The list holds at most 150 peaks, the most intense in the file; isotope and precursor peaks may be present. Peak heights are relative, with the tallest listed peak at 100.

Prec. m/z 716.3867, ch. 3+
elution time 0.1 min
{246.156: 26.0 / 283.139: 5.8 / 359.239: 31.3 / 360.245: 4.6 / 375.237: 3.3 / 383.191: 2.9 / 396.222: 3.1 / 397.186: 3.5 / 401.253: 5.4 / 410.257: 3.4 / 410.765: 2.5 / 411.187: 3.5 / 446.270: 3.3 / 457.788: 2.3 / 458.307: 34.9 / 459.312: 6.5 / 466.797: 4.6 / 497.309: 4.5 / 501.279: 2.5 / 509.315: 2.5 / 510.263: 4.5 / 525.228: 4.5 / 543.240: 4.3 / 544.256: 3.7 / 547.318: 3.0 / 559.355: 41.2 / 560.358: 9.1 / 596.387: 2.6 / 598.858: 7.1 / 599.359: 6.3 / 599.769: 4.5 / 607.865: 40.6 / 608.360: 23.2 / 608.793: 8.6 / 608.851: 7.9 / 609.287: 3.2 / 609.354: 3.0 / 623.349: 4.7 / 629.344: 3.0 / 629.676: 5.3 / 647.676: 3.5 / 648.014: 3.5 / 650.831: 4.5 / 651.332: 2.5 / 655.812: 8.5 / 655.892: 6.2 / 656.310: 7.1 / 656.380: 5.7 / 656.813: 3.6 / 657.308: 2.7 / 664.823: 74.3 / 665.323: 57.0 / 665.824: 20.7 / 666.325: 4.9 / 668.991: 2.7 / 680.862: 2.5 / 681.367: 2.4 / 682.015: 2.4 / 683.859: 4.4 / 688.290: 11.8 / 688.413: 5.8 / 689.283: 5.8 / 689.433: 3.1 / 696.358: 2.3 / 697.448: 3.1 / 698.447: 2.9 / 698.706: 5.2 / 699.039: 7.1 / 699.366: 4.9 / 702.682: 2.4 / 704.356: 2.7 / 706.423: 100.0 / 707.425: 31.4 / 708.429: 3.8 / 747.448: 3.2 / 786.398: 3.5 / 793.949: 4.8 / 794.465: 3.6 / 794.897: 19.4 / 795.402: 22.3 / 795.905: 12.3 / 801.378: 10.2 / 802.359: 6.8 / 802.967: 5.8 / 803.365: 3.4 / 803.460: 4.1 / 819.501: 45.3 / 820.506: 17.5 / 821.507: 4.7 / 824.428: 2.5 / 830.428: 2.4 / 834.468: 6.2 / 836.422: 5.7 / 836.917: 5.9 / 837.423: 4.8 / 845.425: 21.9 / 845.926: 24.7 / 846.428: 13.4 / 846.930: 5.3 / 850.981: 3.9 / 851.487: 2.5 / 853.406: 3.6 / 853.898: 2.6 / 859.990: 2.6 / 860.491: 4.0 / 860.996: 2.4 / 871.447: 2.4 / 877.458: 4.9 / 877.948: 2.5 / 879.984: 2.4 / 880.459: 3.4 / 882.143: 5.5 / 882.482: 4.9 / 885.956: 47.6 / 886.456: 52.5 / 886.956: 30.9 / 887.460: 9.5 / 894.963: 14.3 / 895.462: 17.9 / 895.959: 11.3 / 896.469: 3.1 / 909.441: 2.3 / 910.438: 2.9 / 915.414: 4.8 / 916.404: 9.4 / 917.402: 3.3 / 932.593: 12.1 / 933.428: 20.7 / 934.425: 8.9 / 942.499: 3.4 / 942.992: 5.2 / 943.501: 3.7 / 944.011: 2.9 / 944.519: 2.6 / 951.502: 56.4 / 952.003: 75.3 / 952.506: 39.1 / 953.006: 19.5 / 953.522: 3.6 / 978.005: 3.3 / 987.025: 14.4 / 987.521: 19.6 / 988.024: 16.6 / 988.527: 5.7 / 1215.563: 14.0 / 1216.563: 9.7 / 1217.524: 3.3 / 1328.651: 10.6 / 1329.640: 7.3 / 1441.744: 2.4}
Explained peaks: 246.16 (y2); 359.24 (y3); 458.31 (y4); 559.36 (y5); 706.42 (y6); 819.50 (y7); 410.26 (y7++); 932.59 (y8); 466.80 (y8++); 607.87 (y11++); 802.97 (y14++); 859.99 (y15++); 543.24 (b5); 933.43 (b8); 1215.56 (b11); 1328.65 (b12); 1441.74 (b13); 688.41 (y6-H2O); 401.25 (y7-H2O++); 457.79 (y8-H2O++); 598.86 (y11-H2O++); 656.38 (y12-NH3++); 793.95 (y14-H2O++); 850.98 (y15-H2O++); 411.19 (b4-H2O); 525.23 (b5-H2O); 688.29 (b6-H2O); 689.28 (b6-NH3); 801.38 (b7-H2O); 802.36 (b7-NH3); 915.41 (b8-H2O); 916.40 (b8-NH3); 283.14 (internal-PGQ); 396.22 (internal-PGQI); 360.25 (y3 iso1); 459.31 (y4 iso1); 560.36 (y5 iso1); 599.36 (y11-H2O++ iso1); 707.43 (y6 iso1); 708.43 (y6 iso2); 803.37 (b7-NH3 iso1); 820.51 (y7 iso1); 821.51 (y7 iso2); 851.49 (y15-H2O++ iso1); 860.49 (y15++ iso1); 861.00 (y15++ iso2); 917.40 (b8-NH3 iso1); 934.43 (b8 iso1); 1216.56 (b11 iso1)
Top hit: EEGLNYLNPGQILFTVLAR (99%)
Elemental formula: C98H155N25O29 | Theoretical neutral mass: 2146.1423 Da | Mass error: -1.9 ppm | Intensity explained: 38% | Bond coverage: 10 of 18

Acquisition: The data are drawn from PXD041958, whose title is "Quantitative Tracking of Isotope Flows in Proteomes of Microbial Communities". The sample: organism: acid mine drainage microbial community; material: biofilm; time: time point 0; setting: laboratory bioreactor, 40 °C, aerobic. For digestion, trypsin was used. Spectra were acquired by CID fragmentation; the instrument was LTQ Orbitrap Velos.